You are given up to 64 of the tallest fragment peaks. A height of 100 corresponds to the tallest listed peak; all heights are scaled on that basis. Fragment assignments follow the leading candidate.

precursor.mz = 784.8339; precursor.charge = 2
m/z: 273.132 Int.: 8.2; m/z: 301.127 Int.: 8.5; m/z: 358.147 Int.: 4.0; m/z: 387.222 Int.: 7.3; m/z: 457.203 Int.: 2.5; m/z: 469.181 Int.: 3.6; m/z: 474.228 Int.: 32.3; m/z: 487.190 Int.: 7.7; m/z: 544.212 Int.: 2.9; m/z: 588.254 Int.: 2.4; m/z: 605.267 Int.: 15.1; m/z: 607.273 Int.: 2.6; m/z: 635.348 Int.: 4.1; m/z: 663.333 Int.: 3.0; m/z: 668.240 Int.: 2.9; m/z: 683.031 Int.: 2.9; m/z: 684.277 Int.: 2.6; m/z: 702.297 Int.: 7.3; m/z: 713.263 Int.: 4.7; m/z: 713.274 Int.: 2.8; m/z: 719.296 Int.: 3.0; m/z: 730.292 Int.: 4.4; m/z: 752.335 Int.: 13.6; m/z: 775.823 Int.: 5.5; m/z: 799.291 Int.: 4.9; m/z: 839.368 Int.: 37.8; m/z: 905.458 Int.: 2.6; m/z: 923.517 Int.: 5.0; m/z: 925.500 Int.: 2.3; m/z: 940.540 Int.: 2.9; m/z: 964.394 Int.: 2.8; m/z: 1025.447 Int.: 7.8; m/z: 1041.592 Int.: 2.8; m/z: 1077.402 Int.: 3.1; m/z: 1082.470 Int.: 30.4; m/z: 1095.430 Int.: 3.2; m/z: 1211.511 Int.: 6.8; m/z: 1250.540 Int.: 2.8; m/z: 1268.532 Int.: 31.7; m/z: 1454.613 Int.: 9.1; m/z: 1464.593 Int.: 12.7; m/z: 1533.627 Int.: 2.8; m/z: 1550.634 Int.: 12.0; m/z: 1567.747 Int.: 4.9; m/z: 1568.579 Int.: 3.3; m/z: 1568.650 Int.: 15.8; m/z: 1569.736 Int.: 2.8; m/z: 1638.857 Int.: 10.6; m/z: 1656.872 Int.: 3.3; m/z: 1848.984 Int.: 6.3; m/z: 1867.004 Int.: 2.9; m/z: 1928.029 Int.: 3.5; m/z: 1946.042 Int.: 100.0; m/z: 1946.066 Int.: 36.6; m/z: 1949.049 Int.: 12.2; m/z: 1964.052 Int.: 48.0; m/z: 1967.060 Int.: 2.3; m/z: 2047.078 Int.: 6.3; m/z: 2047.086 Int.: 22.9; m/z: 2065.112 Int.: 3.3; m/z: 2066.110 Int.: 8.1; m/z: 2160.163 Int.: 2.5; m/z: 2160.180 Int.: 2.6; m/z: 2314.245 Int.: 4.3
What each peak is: y4 at 474.228, y5 at 605.267, y6 at 752.335, y7 at 839.368, y8 at 1025.447, y9 at 1082.470, y10 at 1211.511, y11 at 1268.532, y12 at 1454.613, b2 at 301.127, b3 at 358.147, b4 at 487.190, b5 at 544.212, b6 at 730.292, b8 at 964.394, b9 at 1095.430, y4-NH3 at 457.203, y12-NH3^2+ at 719.296, b4-H2O at 469.181, b6-NH3 at 713.263, a2 at 273.132, a6 at 702.297, prec-H2O^2+ at 775.823, prec at 1568.650
Assignment: NWGEGWSFMPSDR - high
Chemical formula: C70H93N19O21S
Monoisotopic mass: 1567.6514 Da
Error: +1.2 ppm
Share of listed intensity explained: 42%
Bond coverage: 9 of 12
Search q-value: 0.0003

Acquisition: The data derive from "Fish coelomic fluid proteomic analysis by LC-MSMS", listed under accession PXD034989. The digesting enzyme was trypsin. The instrument in this experiment was timsTOF Pro.